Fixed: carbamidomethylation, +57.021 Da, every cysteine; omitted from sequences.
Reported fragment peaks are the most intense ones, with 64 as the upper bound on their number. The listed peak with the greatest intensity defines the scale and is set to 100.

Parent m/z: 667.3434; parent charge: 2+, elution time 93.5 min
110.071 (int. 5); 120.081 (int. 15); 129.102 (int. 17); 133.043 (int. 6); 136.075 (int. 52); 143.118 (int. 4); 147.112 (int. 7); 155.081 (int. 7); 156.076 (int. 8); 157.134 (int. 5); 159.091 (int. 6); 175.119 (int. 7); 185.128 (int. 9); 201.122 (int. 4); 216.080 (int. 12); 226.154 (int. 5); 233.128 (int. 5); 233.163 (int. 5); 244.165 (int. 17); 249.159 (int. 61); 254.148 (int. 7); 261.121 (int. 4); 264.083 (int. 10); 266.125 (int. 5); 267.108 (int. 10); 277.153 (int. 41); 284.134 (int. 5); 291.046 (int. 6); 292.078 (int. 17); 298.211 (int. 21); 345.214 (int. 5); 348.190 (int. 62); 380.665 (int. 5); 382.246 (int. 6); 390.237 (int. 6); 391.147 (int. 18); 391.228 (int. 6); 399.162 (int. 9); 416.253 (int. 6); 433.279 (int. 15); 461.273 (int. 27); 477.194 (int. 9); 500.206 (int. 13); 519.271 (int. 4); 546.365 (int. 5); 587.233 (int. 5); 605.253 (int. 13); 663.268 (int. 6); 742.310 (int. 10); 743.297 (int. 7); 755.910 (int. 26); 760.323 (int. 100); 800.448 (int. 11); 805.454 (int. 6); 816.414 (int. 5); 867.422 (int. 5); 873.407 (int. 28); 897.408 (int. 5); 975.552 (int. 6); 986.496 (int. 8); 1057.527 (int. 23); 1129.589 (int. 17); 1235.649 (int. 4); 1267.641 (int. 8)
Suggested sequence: YLALLPYTDQH
Confidence in the match: toss-up, 50%
Alternative assignments: YIALLPYTDQH (toss-up, 50%)
These differ only by I and L, which have the same mass.
Precursor neutral mass: 1332.672 Da
Peaks accounted for (first sequence):
mz,ion
156.08,y1
284.13,y2
399.16,y3
500.21,y4
663.27,y5
760.32,y6
380.67,y6^2
873.41,y7
986.50,y8
1057.53,y9
277.15,b2
348.19,b3
461.27,b4
266.13,y2-H2O
267.11,y2-NH3
742.31,y6-H2O
743.30,y6-NH3
249.16,a2
433.28,a4
157.13,int LA-CO
185.13,int LA
233.13,int PY-CO
261.12,int PY
298.21,int LAL
477.19,int PYTD
605.25,int PYTDQ
110.07,H immonium
136.08,Y immonium

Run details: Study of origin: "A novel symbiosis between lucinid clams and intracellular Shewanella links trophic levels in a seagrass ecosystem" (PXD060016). Gill proteins extracted in SDT buffer and digested with trypsin by FASP; 800 ng of peptides separated on a 75 cm C18 column with a 140 min gradient; Q Exactive HF data-dependent top-15 HCD acquisition. Sample details: organism: Loripes orbiculatus with symbionts (Candidatus Thiodiazotropha taylori, Shewanella sp.); material: gill tissue; setting: intertidal seagrass sediment. The enzyme used for digestion was trypsin. Fragmentation was carried out by HCD, with Q Exactive HF as the instrument.